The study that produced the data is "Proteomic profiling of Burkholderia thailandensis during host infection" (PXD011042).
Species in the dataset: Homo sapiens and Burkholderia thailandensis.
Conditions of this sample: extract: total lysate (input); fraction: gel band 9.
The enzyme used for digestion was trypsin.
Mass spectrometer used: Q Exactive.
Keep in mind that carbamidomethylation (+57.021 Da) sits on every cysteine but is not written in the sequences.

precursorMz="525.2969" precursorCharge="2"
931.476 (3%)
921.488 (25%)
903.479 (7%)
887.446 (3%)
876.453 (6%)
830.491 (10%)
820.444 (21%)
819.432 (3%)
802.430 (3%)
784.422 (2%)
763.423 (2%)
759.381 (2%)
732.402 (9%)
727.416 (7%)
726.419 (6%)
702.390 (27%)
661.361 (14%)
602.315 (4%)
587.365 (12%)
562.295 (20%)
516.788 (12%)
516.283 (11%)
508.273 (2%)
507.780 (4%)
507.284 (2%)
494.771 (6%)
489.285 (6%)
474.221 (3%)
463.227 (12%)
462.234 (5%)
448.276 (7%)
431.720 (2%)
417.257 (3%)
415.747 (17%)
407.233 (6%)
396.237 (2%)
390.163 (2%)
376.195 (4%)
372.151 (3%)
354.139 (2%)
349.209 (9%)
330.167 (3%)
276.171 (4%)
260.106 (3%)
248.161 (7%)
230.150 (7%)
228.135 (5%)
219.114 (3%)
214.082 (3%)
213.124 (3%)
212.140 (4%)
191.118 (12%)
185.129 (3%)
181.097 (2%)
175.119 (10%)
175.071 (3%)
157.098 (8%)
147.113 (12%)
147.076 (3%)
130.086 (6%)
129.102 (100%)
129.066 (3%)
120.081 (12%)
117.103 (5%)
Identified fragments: 147.113 [y1 +K]; 248.161 [y2 +T]; 349.209 [y3 +T]; 448.276 [y4 +V]; 763.423 [y7 +TVD]; 820.444 [y8 +G]; 921.488 [y9 +T]; 230.150 [b2 +KT]; 602.315 [b6]; 802.430 [b8 +VT]; 903.479 [b9 +T]; 129.102 [y1-H2O]; 130.086 [y1-NH3]; 212.140 [b2-H2O]; 213.124 [b2-NH3]; 784.422 [b8-H2O]; 516.788 [parent-NH3++]
Top hit: KTGTVDVTTK
ID confidence: 99%
Modified residues: none | Mass error: +2.7 ppm | Intensity explained: 44% | Taxon: Burkholderia thailandensis | Neutral mass: 1048.579 Da | Order not shown by the fragments: T4-D6